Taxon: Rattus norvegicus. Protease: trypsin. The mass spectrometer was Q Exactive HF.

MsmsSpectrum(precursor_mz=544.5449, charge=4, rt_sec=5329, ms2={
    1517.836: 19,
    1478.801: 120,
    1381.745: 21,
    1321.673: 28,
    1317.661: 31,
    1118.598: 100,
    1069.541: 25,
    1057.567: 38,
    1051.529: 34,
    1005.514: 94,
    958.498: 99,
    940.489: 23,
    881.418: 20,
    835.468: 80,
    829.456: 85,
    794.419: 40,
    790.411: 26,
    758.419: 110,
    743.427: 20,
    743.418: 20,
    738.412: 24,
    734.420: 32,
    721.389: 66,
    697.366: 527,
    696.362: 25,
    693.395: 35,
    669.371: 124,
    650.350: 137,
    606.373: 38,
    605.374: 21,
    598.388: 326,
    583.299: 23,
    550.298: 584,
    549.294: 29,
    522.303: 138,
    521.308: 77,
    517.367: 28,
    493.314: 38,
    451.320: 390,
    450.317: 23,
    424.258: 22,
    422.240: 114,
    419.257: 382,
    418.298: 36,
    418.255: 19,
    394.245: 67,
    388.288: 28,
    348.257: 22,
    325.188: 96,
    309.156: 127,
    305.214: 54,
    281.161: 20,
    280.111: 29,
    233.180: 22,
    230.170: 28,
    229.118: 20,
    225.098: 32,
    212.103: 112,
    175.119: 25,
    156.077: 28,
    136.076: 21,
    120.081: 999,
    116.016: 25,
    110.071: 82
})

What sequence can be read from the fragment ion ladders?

Converting the precursor at m/z 544.5449 (4+) to neutral mass gives 2174.150 Da.

y series, C-terminal residue first, counted from water plus a proton (19.018):
y1 451.320: +432.302 = K(+304.21)
y2 598.388: +147.068 = F
y3 758.419: +160.031 = C(+57.02)
y4 829.456: +71.037 = A
y5 958.498: +129.042 = E
y6 1057.567: +99.069 = V
y? 1381.745: +324.178 = an unassigned stretch
y? 1478.801: +97.056 = P
Last y -> MH+ (whole peptide): 696.36 = an unassigned stretch

b series, N-terminal end first, starting from the mass of a proton (1.007):
b1 419.257: +418.250 = N with the terminal +304.21
b2 550.298: +131.041 = M
b3 697.366: +147.068 = F
b4 794.419: +97.053 = P
b6 1005.514: +211.095 = a gap consistent with N + P
b7 1118.598: +113.084 = L/I

These singly charged ions give only part of the sequence: (+304.21)-NMFP<211.095>LVEAC(+57.02)FK(+304.21). Leu and Ile weigh the same, so both are written L.

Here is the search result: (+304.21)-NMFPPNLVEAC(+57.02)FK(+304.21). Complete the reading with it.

PN accounts for the 211.095 gap (calc. 211.096).
Its calculated mass is 2174.151 Da, and the precursor gives 2174.150.

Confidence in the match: 99%
Assigned peaks:
120.08	F immonium
212.10	int(PN)
229.12	int(VE)
305.21	tag ion
309.16	int(PPN)
325.19	int(PNL)
419.26	b1
422.24	int(PPNL)
424.26	int(PNLV)
451.32	y1
521.31	int(PPNLV)
522.30	a2
550.30	b2
598.39	y2
650.35	int(PPNLVE)
669.37	a3
697.37	b3
758.42	y3
794.42	b4
829.46	y4
940.49	y5-H2O
958.50	y5
1005.51	b6
1057.57	y6
1118.60	b7
1381.75	y9
1478.80	y10